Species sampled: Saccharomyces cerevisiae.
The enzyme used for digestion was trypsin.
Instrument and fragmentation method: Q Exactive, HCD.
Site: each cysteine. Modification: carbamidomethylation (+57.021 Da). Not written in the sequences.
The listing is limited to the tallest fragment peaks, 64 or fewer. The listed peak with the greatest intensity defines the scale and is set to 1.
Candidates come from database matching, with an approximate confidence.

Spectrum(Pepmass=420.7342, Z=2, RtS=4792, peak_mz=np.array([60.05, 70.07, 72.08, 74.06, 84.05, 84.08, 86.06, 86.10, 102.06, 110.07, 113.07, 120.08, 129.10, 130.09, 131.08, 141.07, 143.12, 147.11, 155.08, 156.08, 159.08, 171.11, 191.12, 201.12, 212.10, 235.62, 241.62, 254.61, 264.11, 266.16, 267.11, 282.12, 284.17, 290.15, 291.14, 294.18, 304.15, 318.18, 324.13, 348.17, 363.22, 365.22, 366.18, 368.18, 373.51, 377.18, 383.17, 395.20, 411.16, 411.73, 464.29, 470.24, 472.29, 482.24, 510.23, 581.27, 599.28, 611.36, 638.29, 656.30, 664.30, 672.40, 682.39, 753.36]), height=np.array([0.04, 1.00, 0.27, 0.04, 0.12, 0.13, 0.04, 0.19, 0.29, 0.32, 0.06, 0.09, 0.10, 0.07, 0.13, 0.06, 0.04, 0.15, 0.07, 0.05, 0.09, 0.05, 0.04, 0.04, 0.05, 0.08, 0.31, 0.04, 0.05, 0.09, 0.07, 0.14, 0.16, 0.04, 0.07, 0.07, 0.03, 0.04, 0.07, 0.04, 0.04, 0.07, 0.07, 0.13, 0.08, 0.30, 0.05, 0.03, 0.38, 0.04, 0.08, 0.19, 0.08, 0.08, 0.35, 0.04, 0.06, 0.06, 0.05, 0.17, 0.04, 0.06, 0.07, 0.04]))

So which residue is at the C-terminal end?
Lysine [K].

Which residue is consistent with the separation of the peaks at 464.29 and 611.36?
For a gap of 147.07, the match is phenylalanine (F), with residue mass 147.07.

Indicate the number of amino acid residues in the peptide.
Residues: 8.

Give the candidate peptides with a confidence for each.
  GTAFVAFK, probability 0.99

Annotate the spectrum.
72.08 imm(V); 74.06 imm(T); 84.08 imm(K-NH3); 120.08 imm(F); 129.10 y1-H2O; 130.09 y1-NH3; 131.08 a2; 141.07 b2-H2O; 147.11 y1; 159.08 b2; 212.10 b3-H2O; 294.18 y2; 318.18 int(AFV); 365.22 y3; 377.18 b4; 411.73 precursor-H2O++; 464.29 y4; 611.36 y5; 682.39 y6

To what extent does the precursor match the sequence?
The error is -0.3 ppm, given a calculated m/z of 420.7343.

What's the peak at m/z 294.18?
m/z 294.18 represents y2, namely the last 2 residues (FK), charge 1+.